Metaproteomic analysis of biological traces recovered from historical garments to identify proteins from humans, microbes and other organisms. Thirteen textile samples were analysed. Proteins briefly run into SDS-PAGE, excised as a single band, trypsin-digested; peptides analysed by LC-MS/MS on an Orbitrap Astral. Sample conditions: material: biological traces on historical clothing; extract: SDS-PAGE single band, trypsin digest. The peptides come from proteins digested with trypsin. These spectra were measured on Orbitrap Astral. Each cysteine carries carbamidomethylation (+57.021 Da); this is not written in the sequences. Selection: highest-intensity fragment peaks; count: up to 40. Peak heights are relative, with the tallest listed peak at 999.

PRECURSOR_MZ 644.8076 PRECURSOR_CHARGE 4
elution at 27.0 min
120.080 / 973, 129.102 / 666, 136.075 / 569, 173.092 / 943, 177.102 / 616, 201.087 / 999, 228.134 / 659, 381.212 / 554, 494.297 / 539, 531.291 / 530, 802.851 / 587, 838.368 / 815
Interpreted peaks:
- 381.212: y3
- 494.297: y4
- 802.851: y14++
- 838.368: y15++
- 201.087: b2
- 129.102: y1-H2O
- 173.092: a2
- 228.134: int LN
- 120.080: imm(F)
- 136.075: imm(Y)
Peptide call: AEGLGFLNVADSATHHEM[+15.9949]ADLYAK
Certainty: about even, 60%
Other possibilities: something unlisted (about even, 40%)